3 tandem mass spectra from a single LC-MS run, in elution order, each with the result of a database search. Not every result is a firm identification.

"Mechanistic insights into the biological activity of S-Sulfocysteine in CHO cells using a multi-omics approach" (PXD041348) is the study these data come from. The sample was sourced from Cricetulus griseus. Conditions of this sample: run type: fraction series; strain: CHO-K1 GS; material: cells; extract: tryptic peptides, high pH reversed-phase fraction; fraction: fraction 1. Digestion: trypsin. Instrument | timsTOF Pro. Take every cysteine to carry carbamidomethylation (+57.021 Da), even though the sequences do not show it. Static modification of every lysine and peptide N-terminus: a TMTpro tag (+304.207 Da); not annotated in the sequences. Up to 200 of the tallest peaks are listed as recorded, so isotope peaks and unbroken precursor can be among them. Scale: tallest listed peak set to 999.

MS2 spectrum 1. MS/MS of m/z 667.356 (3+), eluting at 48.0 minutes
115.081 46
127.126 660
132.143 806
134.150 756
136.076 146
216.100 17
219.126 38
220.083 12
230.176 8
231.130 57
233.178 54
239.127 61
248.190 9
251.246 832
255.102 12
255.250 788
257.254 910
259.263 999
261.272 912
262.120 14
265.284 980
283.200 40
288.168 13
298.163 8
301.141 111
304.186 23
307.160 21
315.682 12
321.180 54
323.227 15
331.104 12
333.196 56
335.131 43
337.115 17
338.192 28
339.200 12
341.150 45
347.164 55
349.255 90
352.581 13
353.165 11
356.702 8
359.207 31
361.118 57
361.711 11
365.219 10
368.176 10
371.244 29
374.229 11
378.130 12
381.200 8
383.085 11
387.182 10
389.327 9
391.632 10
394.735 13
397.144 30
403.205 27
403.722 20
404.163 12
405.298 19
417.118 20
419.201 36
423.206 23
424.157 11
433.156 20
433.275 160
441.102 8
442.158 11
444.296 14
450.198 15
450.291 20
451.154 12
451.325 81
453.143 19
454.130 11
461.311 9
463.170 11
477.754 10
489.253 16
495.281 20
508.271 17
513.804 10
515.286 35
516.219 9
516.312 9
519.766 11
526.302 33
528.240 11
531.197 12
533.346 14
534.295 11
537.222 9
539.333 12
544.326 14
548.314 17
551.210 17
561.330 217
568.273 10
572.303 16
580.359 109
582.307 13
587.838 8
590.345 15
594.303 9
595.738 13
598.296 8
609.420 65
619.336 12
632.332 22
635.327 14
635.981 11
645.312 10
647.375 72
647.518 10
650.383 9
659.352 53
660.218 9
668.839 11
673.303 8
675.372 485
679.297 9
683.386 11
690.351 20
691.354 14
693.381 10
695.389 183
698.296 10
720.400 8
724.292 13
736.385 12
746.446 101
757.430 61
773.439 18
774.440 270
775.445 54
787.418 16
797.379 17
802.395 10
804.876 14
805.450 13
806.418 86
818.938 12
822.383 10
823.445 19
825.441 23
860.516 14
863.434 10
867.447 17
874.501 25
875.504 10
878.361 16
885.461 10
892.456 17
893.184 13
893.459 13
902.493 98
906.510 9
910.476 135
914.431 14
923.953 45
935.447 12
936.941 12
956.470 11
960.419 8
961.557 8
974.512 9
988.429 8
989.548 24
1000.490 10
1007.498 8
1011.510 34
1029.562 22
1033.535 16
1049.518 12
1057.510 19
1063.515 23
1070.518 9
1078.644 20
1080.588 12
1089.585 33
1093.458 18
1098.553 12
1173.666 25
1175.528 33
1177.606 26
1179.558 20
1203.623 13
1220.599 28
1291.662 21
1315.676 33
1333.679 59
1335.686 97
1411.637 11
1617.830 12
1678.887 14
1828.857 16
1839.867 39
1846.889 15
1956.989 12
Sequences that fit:
1. QQNVQSTSQDEK (99%)
PTMs: only the fixed ones; Observed mass: 1999.046 Da; Residues the ladder does not order: none
Peak identities:
mz,ion
127.126,reporter
132.143,reporter
134.150,reporter
433.275,b1
451.325,y1
561.330,b2
580.359,y2
647.375,a3
675.372,b3
695.389,y3
746.446,a4
774.440,b4
775.445,b4 M+1
806.418,y4-NH3
823.445,y4
874.501,a5
875.504,a5 M+1
885.461,b5-NH3
892.456,y5-H2O
893.459,y5-H2O M+1
902.493,b5
910.476,y5
1011.510,y6
1098.553,y7
1177.606,b8

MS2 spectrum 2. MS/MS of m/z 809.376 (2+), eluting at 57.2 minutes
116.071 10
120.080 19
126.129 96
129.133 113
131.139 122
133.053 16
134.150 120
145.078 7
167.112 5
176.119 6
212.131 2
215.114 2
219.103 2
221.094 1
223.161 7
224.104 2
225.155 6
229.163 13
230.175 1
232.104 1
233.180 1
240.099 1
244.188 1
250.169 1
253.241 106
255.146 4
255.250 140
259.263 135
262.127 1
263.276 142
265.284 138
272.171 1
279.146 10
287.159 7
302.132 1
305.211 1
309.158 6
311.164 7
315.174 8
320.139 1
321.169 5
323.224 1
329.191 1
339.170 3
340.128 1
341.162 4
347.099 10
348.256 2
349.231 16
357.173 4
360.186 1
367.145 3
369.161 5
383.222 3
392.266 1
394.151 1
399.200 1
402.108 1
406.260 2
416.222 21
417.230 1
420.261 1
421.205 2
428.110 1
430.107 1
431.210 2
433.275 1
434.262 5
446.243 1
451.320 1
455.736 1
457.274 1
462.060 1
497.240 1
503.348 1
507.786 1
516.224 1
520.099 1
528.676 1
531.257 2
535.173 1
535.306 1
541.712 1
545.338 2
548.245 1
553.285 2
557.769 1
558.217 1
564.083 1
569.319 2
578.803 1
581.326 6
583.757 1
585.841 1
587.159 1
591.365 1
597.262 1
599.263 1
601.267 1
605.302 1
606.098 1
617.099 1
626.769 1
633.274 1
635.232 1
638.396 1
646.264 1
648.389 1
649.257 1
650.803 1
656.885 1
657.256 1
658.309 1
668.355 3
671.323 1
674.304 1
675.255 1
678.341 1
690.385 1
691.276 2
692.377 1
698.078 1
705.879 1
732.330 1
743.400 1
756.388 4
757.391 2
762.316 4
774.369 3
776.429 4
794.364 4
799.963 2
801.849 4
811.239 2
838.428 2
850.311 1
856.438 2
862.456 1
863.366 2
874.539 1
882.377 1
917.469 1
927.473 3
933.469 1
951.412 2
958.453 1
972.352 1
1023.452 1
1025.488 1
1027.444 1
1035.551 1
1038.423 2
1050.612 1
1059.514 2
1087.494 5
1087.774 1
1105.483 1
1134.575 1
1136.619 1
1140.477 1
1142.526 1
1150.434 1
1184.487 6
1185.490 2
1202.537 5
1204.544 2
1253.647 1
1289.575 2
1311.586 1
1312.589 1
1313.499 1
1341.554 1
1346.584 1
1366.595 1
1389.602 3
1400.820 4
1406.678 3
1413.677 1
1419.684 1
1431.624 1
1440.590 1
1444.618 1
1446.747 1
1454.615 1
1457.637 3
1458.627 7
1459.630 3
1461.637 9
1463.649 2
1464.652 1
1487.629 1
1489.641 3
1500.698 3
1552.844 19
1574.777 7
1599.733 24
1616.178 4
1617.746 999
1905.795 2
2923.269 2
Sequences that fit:
1. EFSSTACDSGPR (60%)
2. other (40%)
Observed mass: 1616.737 Da
Peak identities:
mz,ion
120.080,imm(F)
126.129,reporter
129.133,reporter
131.139,reporter
134.150,reporter
255.146,y2-NH3
272.171,y2
329.191,y3
399.200,y4-NH3
406.260,a1
416.222,y4
434.262,b1
531.257,y5
581.326,b2
583.757,y11-H2O^2
668.355,b3
691.276,y6
762.316,y7
838.428,b5-H2O
856.438,b5
863.366,y8
927.473,b6
1059.514,a7
1087.494,b7
1184.487,y11
1185.490,y11 M+1
1202.537,b8
1289.575,b9
1346.584,b10
1617.746,parent

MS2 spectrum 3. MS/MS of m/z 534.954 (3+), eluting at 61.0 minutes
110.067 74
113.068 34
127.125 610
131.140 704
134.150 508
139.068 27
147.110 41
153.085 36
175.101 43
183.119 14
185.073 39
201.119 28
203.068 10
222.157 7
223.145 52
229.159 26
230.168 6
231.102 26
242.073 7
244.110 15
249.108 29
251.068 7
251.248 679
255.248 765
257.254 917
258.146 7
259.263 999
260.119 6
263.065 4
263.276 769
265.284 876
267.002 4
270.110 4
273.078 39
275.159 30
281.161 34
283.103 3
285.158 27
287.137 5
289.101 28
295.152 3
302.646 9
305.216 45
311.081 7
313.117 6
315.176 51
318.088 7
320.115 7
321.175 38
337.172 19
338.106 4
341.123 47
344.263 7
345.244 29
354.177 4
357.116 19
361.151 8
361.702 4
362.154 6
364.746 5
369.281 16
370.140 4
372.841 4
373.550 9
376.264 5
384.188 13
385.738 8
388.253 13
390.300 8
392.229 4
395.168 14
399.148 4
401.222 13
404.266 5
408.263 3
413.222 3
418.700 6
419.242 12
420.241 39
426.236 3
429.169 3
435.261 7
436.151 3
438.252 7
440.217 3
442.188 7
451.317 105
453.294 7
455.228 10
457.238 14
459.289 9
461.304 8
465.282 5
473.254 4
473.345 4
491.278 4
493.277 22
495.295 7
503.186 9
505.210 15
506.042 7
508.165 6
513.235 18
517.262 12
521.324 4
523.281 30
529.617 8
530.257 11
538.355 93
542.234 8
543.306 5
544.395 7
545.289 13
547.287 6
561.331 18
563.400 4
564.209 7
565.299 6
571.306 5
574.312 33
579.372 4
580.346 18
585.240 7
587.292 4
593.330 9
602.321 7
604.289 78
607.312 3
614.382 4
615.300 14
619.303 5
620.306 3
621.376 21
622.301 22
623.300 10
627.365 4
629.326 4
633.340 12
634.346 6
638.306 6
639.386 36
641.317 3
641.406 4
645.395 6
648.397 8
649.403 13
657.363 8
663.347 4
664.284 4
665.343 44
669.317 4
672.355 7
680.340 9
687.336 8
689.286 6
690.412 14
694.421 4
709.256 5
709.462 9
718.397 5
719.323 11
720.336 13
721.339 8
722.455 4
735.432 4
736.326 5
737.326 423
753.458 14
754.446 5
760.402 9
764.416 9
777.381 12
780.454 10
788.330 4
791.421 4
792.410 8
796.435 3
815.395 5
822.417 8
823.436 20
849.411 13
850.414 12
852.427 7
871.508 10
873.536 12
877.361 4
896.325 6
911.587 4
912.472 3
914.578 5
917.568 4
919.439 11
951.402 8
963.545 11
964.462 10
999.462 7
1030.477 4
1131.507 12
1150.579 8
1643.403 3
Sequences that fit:
1. DDSDINTSK (90%)
PTMs: only the fixed ones; Observed mass: 1601.840 Da; Residues the ladder does not order: D2-S3, I5-N6
Peak identities:
mz,ion
127.125,reporter
131.140,reporter
134.150,reporter
305.216,intact tag
420.241,b1
451.317,y1
491.278,y6^2
517.262,b2-H2O
521.324,y2-NH3
538.355,y2
604.289,b3-H2O
622.301,b3
623.300,b3 M+1
719.323,b4-H2O
735.432,y4-H2O
737.326,b4
963.545,y6-H2O
964.462,b6